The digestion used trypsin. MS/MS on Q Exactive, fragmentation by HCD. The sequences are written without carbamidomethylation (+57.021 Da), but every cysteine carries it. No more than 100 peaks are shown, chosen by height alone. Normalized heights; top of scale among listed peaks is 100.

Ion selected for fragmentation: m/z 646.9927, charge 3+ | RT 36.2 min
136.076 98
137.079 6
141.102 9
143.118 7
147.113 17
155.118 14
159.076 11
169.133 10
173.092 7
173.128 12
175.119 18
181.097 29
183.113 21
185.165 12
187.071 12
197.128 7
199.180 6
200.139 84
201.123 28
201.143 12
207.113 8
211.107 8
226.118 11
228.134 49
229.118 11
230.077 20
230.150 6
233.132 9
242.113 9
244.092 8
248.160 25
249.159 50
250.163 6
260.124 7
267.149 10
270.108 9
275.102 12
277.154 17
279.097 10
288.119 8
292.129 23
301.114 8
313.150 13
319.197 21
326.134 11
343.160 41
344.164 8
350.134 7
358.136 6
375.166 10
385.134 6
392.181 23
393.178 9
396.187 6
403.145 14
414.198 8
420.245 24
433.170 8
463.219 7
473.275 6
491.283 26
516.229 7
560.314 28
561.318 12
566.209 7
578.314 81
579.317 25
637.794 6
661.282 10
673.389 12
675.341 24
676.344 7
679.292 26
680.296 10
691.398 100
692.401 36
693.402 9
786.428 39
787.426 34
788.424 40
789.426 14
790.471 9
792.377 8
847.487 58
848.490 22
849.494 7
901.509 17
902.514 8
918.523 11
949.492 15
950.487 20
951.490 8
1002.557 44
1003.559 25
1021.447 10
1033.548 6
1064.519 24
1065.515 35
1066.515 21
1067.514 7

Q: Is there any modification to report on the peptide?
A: No, none.

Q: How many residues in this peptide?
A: 19 amino acid residues.

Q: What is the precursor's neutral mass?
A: Multiplying (m/z − 1.00728) by 3 gives a neutral mass of 1937.956 Da.

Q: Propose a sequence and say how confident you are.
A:
1. IYDATDINDAGVISATATK | 99%

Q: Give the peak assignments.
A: [(147.113, "y_1 +K"), (248.160, "y_2 +T"), (319.197, "y_3 +A"), (420.245, "y_4 +T"), (491.283, "y_5 +A"), (578.314, "y_6 +S"), (691.398, "y_7 +I"), (790.471, "y_8 +V"), (847.487, "y_9 +G"), (918.523, "y_10 +A"), (1033.548, "y_11 +D"), (277.154, "b_2 +IY"), (392.181, "b_3 +D"), (463.219, "b_4 +A"), (679.292, "b_6 +TD"), (792.377, "b_7 +I"), (1021.447, "b_9 +ND"), (230.150, "y_2-H2O"), (473.275, "y_5-H2O"), (673.389, "y_7-H2O"), (661.282, "b_6-H2O"), (249.159, "a_2"), (159.076, "SA internal"), (173.092, "AT internal"), (173.128, "IS-CO internal"), (183.113, "IS-H2O internal"), (187.071, "DA internal"), (200.139, "IN-CO internal"), (201.123, "IS internal"), (228.134, "IN internal"), (229.118, "DI internal"), (230.077, "ND internal"), (242.113, "SAT-H2O internal"), (244.092, "DAG internal"), (260.124, "SAT internal"), (270.108, "DAT-H2O internal"), (279.097, "YD internal"), (288.119, "DAT internal"), (301.114, "NDA internal"), (343.160, "DIN internal"), (350.134, "YDA internal"), (358.136, "NDAG internal"), (403.145, "DATD internal"), (414.198, "INDA internal"), (136.076, "immonium Y"), (137.079, "immonium Y M+1"), (201.143, "IN-CO internal M+1"), (250.163, "a_2 M+1"), (344.164, "DIN internal M+1"), (579.317, "y_6 M+1"), (680.296, "b_6 M+1"), (692.401, "y_7 M+1"), (693.402, "y_7 M+2"), (848.490, "y_9 M+1"), (849.494, "y_9 M+2")]
Looks chimeric with: YQTLLDSIQGR, charge 2, m/z 647.35; its peaks: y_1 175.119, b_2 292.129, b_3 393.178, y_5 560.314, y_6 675.341, y_7 788.424, y_8 901.509, y_9 1002.557